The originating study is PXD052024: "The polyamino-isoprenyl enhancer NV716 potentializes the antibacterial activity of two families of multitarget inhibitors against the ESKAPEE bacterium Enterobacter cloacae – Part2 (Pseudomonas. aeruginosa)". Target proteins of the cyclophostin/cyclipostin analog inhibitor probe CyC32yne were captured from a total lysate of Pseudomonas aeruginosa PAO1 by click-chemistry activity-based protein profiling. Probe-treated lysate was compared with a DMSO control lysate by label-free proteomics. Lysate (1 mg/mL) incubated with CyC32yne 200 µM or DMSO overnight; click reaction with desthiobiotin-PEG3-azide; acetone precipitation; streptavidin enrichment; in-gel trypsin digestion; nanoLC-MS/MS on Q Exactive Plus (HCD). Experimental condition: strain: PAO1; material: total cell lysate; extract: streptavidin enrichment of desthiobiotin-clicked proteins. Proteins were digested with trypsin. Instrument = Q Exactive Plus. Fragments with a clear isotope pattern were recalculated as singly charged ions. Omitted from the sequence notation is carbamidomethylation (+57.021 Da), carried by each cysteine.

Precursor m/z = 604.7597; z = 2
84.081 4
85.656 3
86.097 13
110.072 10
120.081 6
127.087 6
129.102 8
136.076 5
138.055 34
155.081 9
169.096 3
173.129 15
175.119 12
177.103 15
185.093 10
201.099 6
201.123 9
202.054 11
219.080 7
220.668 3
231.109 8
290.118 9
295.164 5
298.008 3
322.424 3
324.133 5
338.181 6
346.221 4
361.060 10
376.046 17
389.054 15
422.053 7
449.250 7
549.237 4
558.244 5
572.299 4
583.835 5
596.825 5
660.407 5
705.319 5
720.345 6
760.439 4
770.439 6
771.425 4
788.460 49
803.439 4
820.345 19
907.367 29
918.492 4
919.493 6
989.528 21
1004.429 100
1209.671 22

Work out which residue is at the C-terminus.
R = arginine.

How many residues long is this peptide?
It has 11 residues.

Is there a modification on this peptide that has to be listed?
No, nothing to report.

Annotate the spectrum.
175.119	y1 +R
705.319	y6
820.345	y7 +D
1004.429	y9 +PS
177.103	a2
120.081	Imm-F

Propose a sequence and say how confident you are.
GFPSDGEESQR
Estimated confidence: firm, 99%

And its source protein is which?
Exodeoxyribonuclease III (xthA_1, A0A069QAR4), residues 79 to 89 (not unique: other genes encoding it, 3).

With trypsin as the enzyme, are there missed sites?
Zero missed sites.

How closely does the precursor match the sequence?
The m/z calculates to 604.7625, so the error is -4.7 ppm.

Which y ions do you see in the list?
y1, y6, y7 and y9.